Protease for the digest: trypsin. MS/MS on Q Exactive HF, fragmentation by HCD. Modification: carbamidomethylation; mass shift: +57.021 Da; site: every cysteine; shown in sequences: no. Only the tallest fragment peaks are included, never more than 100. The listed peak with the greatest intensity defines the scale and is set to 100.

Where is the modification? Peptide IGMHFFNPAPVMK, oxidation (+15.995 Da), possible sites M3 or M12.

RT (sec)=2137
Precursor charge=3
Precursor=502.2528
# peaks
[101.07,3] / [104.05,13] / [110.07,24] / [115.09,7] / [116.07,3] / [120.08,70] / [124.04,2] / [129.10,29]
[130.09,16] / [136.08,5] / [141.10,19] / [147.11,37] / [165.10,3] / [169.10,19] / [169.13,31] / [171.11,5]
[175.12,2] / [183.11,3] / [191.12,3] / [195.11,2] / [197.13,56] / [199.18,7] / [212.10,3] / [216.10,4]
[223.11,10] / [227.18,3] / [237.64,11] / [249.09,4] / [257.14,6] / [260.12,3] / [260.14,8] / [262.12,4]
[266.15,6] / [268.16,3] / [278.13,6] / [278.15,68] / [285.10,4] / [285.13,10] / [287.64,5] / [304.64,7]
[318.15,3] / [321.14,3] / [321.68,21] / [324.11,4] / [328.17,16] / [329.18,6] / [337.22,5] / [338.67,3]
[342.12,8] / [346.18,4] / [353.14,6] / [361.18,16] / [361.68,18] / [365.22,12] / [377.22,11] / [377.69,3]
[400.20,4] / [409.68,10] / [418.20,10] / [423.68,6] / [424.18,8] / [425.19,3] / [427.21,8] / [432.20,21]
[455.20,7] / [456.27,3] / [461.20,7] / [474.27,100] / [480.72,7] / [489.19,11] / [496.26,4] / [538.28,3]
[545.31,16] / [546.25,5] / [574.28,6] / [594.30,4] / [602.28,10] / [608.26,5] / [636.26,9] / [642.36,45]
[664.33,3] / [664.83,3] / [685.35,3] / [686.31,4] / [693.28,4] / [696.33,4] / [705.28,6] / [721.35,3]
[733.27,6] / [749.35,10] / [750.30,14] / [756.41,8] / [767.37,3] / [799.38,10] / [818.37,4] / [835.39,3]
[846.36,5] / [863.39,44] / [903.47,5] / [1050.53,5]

Assigned site M3: IGM(+15.99)HFFNPAPVMK. Evidence: y2 at 278.15, y4 at 474.27 and y6 at 642.36. Fits M3. Does not fit M12.

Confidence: 99%
Peak identities: {"y1": 147.11, "y2": 278.15, "y3": 377.22, "y4": 474.27, "y4++": 237.64, "y5": 545.31, "y6": 642.36, "y6++": 321.68, "y7": 756.41, "y8": 903.47, "y9": 1050.53, "y10++": 594.30, "y12++": 696.33, "b2": 171.11, "b3": 318.15, "b4": 455.20, "b5": 602.28, "b6": 749.35, "b7": 863.39, "b7++": 432.20, "b8++": 480.72, "y1-H2O": 129.10, "y1-NH3": 130.09, "y2-H2O": 260.14, "y4-H2O": 456.27, "y12-CH4SO++": 664.33, "b5-CH4SO": 538.28, "b7-CH4SO": 799.38, "b7-NH3": 846.36, "b7-NH3++": 423.68, "a4": 427.21, "a5": 574.28, "a6": 721.35, "a7": 835.39, "int. PA-CO": 141.10, "int. PA": 169.10, "int. PV-CO": 169.13, "int. PV": 197.13, "int. NP": 212.10, "int. HF-CO": 257.14, "int. FN": 262.12, "int. PAP": 266.15, "int. APV": 268.16, "int. M(+15.99)H": 285.10, "int. HF": 285.13, "int. PVM": 328.17, "int. GM(+15.99)H": 342.12, "int. PAPV": 365.22, "int. GM(+15.99)HF": 489.19, "int. PAPVM": 496.26, "int. HFFN": 546.25, "imm M": 104.05, "imm H": 110.07, "imm F": 120.08, "y12-CH4SO++ 13C": 664.83}